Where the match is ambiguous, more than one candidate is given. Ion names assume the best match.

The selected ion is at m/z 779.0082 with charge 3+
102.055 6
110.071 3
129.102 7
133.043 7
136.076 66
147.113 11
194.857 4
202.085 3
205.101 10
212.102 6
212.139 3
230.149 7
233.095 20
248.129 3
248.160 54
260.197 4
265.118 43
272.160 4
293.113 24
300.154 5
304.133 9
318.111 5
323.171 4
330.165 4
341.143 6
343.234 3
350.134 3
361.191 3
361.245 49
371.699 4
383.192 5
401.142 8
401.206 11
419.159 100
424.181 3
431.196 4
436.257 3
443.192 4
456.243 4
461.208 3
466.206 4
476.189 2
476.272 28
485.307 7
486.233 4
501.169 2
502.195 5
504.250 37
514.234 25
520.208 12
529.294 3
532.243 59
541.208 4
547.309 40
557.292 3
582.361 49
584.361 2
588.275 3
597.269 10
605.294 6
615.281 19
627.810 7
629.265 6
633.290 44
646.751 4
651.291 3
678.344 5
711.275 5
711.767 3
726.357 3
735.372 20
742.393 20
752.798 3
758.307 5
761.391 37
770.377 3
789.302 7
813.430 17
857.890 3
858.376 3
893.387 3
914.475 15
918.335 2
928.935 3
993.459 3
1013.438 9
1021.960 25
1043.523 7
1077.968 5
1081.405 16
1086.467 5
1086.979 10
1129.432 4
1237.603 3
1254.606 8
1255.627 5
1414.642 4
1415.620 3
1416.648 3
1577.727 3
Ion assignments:
147.113: y1 +K
260.197: y2 +I
485.307: y4 +PQ
582.361: y5 +P
742.393: y6 +C[Carbamidomethyl]
371.699: y6 2+
813.430: y7 +A
914.475: y8 +T
1043.523: y9 +E
1254.606: y11 +PN
627.810: y11 2+
1414.642: y12 +C[Carbamidomethyl]
1577.727: y13 +Y
857.890: y14 2+ +H
928.935: y16 2+ +AA
993.459: y17 2+ +E
1021.960: y18 2+ +G
1086.467: y19 2+ +E
293.113: b2 +YE
350.134: b3 +G
758.307: b7
1081.405: b9 +YC[Carbamidomethyl]
541.208: b9 2+
646.751: b11 2+ +PN
711.275: b12 2+ +E
129.102: y1-H2O
1237.603: y11-NH3
1013.438: y18-NH3 2+
1077.968: y19-NH3 2+
752.798: b13-H2O 2+
265.118: a2
323.171: PPQ internal
341.143: PNE internal
436.257: PPQI internal
102.055: imm(E)
110.071: imm(H)
133.043: imm(C(cam))
136.076: imm(Y)
ID: YEGEAAHYC[Carbamidomethyl]PNETAC[Carbamidomethyl]PPQIK (firm)
Mods: carbamidomethylation on C9 and carbamidomethylation on C15 | Molecular formula: C100H147N27O34S2 | Calculated mass: 2334.0045 Da | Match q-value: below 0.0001 | Order not fixed by the main ion series: P10-N11, P17-Q18

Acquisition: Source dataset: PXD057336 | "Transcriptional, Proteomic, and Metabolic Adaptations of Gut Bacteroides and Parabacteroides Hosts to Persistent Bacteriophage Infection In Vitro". The protease here was trypsin. The instrument in this experiment was Orbitrap Exploris 480; ions were fragmented by HCD.